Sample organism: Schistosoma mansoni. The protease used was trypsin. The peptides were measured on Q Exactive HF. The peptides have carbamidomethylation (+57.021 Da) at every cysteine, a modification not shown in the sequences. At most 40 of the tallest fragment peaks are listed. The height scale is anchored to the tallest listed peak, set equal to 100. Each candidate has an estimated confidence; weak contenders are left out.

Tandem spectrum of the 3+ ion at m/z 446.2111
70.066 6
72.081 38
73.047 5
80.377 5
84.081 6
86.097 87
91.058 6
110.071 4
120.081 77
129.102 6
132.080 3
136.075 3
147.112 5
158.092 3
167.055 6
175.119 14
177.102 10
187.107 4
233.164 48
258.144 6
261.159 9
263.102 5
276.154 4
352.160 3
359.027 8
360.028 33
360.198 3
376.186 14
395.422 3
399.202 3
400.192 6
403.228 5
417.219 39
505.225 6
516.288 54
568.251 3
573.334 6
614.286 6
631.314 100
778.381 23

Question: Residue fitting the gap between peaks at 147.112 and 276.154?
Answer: The peaks are 129.042 apart, matching glutamate (E) with residue mass 129.043.

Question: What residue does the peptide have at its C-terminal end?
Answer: K = lysine.

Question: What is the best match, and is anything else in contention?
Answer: VDHFSFVNDEK
Assignment confidence: 99%
Competing matches: none found

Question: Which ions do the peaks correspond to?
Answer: 72.08 Imm-V, 84.08 Imm-K-NH3, 110.07 Imm-H, 120.08 Imm-F, 129.10 y1-H2O, 147.11 y1, 187.11 a2, 258.14 y2-H2O, 276.15 y2, 352.16 b3, 376.19 y6++, 505.23 y4, 568.25 b5-H2O
Likely also present: LFDVGGQR (2+), giving 175.12 y1, 261.16 b2, 360.20 y3, 417.22 y4, 516.29 y5, 631.31 y6, 778.38 y7